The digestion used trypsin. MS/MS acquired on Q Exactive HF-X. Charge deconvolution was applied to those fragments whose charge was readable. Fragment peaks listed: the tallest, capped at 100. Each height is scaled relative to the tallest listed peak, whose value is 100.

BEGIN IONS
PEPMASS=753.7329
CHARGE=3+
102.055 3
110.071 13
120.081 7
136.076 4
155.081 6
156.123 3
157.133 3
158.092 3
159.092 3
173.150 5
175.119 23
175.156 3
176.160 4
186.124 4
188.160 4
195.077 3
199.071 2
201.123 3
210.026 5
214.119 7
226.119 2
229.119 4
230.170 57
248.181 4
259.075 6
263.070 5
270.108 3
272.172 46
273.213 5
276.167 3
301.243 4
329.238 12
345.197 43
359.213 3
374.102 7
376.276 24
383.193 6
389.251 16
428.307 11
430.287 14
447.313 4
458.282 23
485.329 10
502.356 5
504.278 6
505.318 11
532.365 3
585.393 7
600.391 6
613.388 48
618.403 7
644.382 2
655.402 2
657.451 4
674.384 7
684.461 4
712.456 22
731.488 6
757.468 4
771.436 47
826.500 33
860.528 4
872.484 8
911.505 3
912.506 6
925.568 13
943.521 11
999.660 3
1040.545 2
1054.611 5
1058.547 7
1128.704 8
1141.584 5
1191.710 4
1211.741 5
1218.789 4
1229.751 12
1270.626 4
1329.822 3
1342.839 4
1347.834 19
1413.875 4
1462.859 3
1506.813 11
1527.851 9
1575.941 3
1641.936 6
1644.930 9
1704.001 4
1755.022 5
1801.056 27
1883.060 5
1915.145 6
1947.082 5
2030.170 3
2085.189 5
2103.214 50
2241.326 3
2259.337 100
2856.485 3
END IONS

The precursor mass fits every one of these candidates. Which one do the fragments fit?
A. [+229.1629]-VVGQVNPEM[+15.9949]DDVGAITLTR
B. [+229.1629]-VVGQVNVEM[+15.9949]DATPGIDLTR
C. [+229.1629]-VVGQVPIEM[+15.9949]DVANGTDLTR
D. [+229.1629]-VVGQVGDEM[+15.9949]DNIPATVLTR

B, i.e. [+229.1629]-VVGQVNVEM[+15.9949]DATPGIDLTR. Counting the matched b and y ions gives 9 for A, 17 for B, 9 for C and 9 for D.

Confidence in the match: confident, 99%
Labelled peaks:
102.06: imm. E
158.09: y1-NH3
175.12: y1
186.12: y3-H2O^2
230.17: whole tag
276.17: y2
301.24: a1
329.24: b1
383.19: PGID internal
389.25: y3
428.31: b2
485.33: b3
504.28: y4
585.39: a4
613.39: b4
674.38: y6
684.46: a5
712.46: b5
771.44: y7
826.50: b6
872.48: y8
925.57: b7
943.52: y9
1040.55: y10-H2O
1054.61: b8
1058.55: y10
1141.58: y11-CH4SO
1270.63: y12-CH4SO